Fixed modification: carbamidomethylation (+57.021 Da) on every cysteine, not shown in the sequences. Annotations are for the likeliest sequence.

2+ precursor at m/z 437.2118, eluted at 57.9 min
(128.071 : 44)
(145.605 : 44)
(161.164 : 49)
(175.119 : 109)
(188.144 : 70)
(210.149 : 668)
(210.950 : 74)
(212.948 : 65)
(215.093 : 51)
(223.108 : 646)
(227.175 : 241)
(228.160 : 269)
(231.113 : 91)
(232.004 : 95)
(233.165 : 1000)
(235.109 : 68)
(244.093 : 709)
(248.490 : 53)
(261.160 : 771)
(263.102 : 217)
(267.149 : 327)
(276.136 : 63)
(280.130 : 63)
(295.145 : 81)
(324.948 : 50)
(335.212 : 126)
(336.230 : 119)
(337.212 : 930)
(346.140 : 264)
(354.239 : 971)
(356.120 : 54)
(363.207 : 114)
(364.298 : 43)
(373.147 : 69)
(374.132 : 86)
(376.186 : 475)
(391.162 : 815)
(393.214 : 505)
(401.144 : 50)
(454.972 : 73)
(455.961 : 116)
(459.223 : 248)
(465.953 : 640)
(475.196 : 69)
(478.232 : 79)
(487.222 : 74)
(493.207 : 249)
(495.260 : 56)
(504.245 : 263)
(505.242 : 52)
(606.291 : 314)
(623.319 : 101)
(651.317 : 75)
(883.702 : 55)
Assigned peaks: 233.17 -> a2, 391.16 -> int FDQ, 261.16 -> b2, 223.11 -> y2, 376.19 -> b3, 504.25 -> b4, 623.32 -> a5, 651.32 -> b5, 487.22 -> b4-NH3
Top hit: LFDQFFG
Probability: 85%
Molecular formula: C44H56N8O11; Calculated mass: 872.4069 Da; Matched intensity: 32%; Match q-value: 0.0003; Observed mass: 872.409 Da; Termini: one end was not made by the enzyme

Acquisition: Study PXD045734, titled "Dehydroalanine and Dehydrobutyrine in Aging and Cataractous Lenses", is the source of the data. The biological source of the sample is Homo sapiens. The sample: material: lens fiber cells; extract: urea-insoluble fraction; lens region: outer nucleus. enzyme=trypsin. Spectra were acquired by HCD fragmentation; the instrument was Q Exactive.